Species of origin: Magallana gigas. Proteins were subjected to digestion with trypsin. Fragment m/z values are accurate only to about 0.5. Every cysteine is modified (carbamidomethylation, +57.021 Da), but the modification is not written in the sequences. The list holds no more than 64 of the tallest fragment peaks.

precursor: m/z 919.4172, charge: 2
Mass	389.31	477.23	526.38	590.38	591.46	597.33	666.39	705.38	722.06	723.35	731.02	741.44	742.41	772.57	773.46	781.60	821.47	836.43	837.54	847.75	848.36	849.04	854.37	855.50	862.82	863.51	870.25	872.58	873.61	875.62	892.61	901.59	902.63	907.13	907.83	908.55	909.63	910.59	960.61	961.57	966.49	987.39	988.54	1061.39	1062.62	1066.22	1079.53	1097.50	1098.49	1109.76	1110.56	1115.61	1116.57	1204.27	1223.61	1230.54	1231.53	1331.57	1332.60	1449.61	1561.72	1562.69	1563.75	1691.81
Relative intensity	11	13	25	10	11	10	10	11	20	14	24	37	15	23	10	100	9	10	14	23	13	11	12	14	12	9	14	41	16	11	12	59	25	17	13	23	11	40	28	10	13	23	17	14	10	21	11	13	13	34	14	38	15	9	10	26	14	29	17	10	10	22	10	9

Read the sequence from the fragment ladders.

The 2+ precursor ion, m/z 919.4172, has neutral mass 1836.820 Da.

y ladder, read from the C-terminal end, beginning with water plus a proton (19.018):
y ion 389.31: +370.29 = a gap that this step does not resolve
y ion 526.38: +137.07 = H
y ion 741.44: +215.06 = a gap that fits K/Q + S, or N + T (order open)
y ion 872.58: +131.14 = M
y ion 987.39: +114.81 = D
y ion 1115.61: +128.22 = K/Q
y ion 1230.54: +114.93 = D
y ion 1331.57: +101.03 = T
y ion 1561.72: +230.15 = a gap that fits D + D, or E + T, or M + V (order open)
Final y -> MH+: 276.11 = a gap that fits E + F, or E + M(+15.99), or L/I + Y (order open)

The b ions, taken from the N-terminus, build up from a proton (1.007):
b ion 723.35: +722.34 = a gap that this step does not resolve
b ion 966.49: +243.14 = a gap that fits D + K/Q, or E + N, or G + W, or R + S (order open)
b ion 1097.50: +131.01 = M
b ion 1449.61: +352.11 = a gap that this step does not resolve
b ion 1562.69: +113.08 = L/I
b ion 1691.81: +129.12 = E
The whole peptide (MH+ - H2O) lies 128.01 above the last b ion, matching K/Q

The steps fix <gap 276.11><gap 230.15>TD(K/Q)DM<gap 215.06>HLE(K/Q), where a mass stands for residues that they leave open. I and L are not distinguished.

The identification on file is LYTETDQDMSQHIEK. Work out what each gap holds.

Gap 276.11 -> LY (276.147)
Gap 230.15 -> TE (230.090)
Gap 215.06 -> SQ (215.091)
The peptide's calculated mass is 1836.820 Da.

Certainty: secure
Fragment assignments: y3 = 389.31; y4 = 526.38; b5-H2O = 590.38; y11++ = 666.39; b6-H2O = 705.38; b6 = 723.35; y12++ = 731.02; y6 = 741.44; y6 isotope = 742.41; y13++ = 781.60; y14++ = 862.82; y7 = 872.58; y7 isotope = 873.61; precursor-H2O++ = 910.59; b8 = 966.49; y8 = 987.39; y8 isotope = 988.54; b9-H2O = 1079.53; b9 = 1097.50; y9-NH3 = 1098.49; y9 = 1115.61; y9 isotope = 1116.57; y10 = 1230.54; y10 isotope = 1231.53; y11 = 1331.57; y11 isotope = 1332.60; b12 = 1449.61; y13 = 1561.72; b13 = 1562.69; b13 isotope = 1563.75; b14 = 1691.81